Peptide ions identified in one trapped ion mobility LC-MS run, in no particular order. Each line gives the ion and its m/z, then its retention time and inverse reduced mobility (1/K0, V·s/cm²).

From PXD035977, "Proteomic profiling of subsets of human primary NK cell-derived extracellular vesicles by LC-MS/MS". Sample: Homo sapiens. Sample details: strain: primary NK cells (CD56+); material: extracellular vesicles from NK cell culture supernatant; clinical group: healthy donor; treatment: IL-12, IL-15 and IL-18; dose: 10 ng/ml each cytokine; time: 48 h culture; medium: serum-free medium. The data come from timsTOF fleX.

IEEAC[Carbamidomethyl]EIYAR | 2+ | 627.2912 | 16.8 min | 0.930
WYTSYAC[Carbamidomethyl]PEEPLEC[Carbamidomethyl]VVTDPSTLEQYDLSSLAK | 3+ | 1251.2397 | 55.9 min | 1.180
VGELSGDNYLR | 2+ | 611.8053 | 20.4 min | 0.924
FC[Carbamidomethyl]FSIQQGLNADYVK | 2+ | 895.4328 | 38.6 min | 1.111
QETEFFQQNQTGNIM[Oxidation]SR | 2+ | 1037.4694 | 21.6 min | 1.122
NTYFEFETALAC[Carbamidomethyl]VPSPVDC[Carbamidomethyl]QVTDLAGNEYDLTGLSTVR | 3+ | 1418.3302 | 58.5 min | 1.207
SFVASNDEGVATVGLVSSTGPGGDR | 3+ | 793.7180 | 31.9 min | 1.083
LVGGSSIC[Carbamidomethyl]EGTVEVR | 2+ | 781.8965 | 21.6 min | 1.017
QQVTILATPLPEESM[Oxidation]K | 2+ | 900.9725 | 30.8 min | 1.119
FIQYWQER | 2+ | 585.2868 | 23.7 min | 0.909
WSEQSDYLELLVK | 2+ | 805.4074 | 43.8 min | 1.076
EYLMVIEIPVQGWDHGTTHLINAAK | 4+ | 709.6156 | 46.9 min | 0.974
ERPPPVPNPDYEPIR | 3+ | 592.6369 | 21.5 min | 0.880
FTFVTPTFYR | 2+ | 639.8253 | 38.5 min | 0.939
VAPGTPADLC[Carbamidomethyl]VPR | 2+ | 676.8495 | 22.5 min | 0.963
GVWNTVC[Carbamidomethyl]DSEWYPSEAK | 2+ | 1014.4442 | 34.7 min | 1.155
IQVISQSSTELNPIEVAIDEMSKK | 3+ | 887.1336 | 52.1 min | 1.103
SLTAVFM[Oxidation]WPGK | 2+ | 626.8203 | 37.8 min | 0.909
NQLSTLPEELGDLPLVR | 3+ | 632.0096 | 49.5 min | 0.907
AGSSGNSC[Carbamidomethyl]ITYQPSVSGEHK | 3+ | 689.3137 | 11.9 min | 0.906
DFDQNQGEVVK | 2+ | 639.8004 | 12.7 min | 0.894
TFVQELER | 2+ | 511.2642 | 21.2 min | 0.864
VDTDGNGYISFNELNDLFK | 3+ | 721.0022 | 54.1 min | 0.934
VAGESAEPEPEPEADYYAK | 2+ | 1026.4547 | 20.0 min | 1.140
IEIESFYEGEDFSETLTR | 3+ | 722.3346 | 44.3 min | 0.969
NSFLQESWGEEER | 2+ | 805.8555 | 28.0 min | 1.026
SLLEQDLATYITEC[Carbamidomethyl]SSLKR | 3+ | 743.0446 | 43.3 min | 0.968
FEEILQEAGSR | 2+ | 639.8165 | 23.0 min | 0.922
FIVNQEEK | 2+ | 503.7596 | 12.2 min | 0.860
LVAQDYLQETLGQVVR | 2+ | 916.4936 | 47.3 min | 1.139
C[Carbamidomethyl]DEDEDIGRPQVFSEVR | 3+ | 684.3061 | 23.9 min | 0.890
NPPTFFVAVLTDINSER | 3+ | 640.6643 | 56.1 min | 0.935
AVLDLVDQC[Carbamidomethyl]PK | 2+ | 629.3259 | 26.8 min | 0.964
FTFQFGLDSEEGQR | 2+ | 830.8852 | 37.4 min | 1.038
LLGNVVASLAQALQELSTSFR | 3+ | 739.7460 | 65.5 min | 1.007
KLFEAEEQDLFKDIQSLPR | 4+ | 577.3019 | 43.3 min | 0.911
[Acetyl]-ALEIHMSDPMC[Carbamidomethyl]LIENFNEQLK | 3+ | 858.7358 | 59.9 min | 0.989
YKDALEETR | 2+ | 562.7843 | 8.6 min | 0.871
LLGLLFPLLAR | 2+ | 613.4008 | 59.4 min | 0.939
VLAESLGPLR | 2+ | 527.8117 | 25.0 min | 0.858
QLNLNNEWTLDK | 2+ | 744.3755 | 29.8 min | 1.014
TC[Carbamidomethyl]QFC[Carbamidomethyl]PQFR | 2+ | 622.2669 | 19.3 min | 0.908
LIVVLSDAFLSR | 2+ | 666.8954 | 46.4 min | 0.992
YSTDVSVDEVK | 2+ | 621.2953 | 17.5 min | 0.923